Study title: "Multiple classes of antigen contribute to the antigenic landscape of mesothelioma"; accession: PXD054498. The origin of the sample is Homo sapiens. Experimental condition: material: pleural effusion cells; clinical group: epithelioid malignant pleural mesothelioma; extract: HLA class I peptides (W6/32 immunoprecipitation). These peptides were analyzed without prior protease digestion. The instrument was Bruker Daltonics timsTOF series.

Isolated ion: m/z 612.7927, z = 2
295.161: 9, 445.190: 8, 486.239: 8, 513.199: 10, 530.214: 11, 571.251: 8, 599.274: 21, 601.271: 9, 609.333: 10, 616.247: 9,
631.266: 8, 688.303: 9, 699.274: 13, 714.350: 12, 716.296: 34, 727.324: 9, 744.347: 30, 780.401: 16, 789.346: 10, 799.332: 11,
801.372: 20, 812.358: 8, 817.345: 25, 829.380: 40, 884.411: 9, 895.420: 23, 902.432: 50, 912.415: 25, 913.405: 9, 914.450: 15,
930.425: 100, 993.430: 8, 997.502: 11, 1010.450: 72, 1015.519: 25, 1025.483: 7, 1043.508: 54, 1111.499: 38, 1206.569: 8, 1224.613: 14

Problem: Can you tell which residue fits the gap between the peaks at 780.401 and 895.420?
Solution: gap=115.019; residue=aspartate (D); residue mass=115.027

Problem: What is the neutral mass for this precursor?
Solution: Neutral mass = 2 × (m/z − 1.00728) = 1223.571 Da.

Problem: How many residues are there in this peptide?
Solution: Peptide length = 10 residues.

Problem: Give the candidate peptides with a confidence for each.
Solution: LTDDGNKWLY
Conf.: almost certain

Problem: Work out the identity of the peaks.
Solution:
295.16 → y2
609.33 → y4
780.40 → y6
895.42 → y7
1010.45 → y8
1111.50 → y9
445.19 → b4
616.25 → b6
744.35 → b7
930.43 → b8
1043.51 → b9
993.43 → y8-NH3
727.32 → b7-NH3
912.42 → b8-H2O
913.41 → b8-NH3
902.43 → a8
1015.52 → a9
486.24 → internal-GNKW

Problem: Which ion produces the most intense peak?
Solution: m/z: 930.425 | Ion: b8 | Description: the first 8 residues (LTDDGNKW), charge 1+

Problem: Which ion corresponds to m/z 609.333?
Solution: What appears at m/z 609.333 is y4, namely the last 4 residues (KWLY), charge 1+.